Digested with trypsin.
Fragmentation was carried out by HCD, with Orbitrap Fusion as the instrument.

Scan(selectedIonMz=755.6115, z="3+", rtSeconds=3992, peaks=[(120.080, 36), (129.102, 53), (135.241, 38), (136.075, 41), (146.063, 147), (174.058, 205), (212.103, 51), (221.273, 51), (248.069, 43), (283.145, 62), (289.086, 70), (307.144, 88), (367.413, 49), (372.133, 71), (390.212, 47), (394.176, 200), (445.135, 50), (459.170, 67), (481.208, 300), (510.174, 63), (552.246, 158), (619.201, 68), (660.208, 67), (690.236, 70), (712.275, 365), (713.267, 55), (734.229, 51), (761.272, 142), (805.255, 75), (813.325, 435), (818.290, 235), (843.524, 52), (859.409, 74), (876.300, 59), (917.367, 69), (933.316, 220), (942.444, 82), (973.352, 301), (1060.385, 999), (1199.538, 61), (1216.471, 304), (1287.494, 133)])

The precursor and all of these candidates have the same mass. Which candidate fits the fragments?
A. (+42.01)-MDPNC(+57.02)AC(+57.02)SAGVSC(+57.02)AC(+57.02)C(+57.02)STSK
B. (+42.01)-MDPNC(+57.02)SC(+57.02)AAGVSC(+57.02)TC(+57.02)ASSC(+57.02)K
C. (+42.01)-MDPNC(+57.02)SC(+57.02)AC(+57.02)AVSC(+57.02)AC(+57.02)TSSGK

It is B, (+42.01)-MDPNC(+57.02)SC(+57.02)AAGVSC(+57.02)TC(+57.02)ASSC(+57.02)K. Matching the b and y ions to the spectrum gives 8 for A, 13 for B and 4 for C.

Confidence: very strong
Assignments: 129.102 y1-H2O, 146.063 a1, 174.058 b1, 212.103 int PN, 248.069 int C(+57.02)S, 289.086 b2, 307.144 y2, 372.133 int PNC(+57.02), 394.176 y3, 481.208 y4, 552.246 y5, 619.201 int PNC(+57.02)SC(+57.02), 660.208 b5, 690.236 int PNC(+57.02)SC(+57.02)A, 712.275 y6, 813.325 y7, 973.352 y8, 1060.385 y9, 1216.471 y11, 1287.494 y12